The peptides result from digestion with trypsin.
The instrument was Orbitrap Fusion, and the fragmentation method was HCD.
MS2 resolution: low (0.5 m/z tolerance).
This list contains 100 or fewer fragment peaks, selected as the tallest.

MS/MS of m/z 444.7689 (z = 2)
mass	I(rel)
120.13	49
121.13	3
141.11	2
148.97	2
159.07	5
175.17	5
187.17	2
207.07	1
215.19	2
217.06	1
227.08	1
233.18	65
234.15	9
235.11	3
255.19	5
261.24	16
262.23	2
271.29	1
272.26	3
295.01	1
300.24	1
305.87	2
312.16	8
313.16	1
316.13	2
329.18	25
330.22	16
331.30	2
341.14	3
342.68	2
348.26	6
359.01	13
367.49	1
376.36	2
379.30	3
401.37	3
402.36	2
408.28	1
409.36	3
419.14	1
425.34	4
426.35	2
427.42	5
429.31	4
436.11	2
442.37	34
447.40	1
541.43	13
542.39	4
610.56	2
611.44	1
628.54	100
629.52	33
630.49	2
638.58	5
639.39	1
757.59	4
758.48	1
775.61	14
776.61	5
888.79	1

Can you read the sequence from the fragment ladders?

The neutral mass of the precursor (m/z 444.7689, 2+) is 887.523 Da.

y series, reading in from the C-terminus, initial value water plus a proton (19.018):
y1 175.17: +156.15 = R
y2 272.26: +97.09 = P
y3 329.18: +56.92 = G
y4 442.37: +113.19 = L/I
y5 541.43: +99.06 = V
y6 628.54: +87.11 = S
y7 775.61: +147.07 = F
Delta (MH+ - last y): 112.92 = L/I

The b ladder begins at 1.007 (a proton) and is read from the N-terminus:
b2 261.24: +260.23 = a mass that would fit E + M, or F + L/I, or L/I + M(+15.99), or P + Y
b3 348.26: +87.02 = S

The matching peptide is LFSVLGPR; 887.523 Da is its calculated mass. Caveat: nothing in these steps tells L from I.

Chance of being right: 0.99
Fragment matches: 120.13 [imm(F)]; 175.17 [y1]; 233.18 [a2]; 255.19 [y2-NH3]; 261.24 [b2]; 272.26 [y2]; 312.16 [y3-NH3]; 329.18 [y3]; 348.26 [b3]; 379.30 [y7-H2O^2]; 425.34 [y4-NH3]; 426.35 [y4-NH3 13C]; 429.31 [b4-H2O]; 442.37 [y4]; 541.43 [y5]; 628.54 [y6]; 629.52 [y6 13C]; 757.59 [y7-H2O]; 775.61 [y7]; 776.61 [y7 13C]